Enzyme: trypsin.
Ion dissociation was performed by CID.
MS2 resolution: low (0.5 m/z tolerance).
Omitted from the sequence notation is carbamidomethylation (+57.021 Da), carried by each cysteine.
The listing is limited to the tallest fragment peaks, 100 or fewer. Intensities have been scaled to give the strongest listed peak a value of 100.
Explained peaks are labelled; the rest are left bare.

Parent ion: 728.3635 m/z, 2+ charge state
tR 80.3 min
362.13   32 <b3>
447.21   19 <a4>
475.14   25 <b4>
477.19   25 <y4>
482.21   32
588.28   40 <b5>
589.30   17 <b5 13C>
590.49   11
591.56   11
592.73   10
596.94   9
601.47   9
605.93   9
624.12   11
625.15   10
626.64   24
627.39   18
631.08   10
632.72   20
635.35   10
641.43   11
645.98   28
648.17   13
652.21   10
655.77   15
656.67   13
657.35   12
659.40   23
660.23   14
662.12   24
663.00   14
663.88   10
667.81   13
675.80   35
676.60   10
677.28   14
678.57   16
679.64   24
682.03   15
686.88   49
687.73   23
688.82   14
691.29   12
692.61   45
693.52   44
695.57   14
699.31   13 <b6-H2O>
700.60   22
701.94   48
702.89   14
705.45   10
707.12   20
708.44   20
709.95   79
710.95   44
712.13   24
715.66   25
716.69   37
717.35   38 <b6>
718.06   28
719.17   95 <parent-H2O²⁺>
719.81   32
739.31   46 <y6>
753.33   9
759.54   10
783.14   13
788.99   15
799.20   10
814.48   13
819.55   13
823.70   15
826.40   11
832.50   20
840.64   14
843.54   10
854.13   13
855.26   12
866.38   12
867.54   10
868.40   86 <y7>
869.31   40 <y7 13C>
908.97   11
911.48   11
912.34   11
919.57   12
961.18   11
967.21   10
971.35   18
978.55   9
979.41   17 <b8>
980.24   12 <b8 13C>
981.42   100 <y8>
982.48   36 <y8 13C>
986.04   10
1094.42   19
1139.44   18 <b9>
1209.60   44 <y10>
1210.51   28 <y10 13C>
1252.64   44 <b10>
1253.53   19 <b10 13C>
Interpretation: VFDIIEDFCIGK
Probability correct: 0.99
Close rivals: none found
Molecular formula: C67H102N14O20S; Monoisotopic mass: 1454.7116 Da; Mass error: +0.6 ppm; Matched intensity: 36%; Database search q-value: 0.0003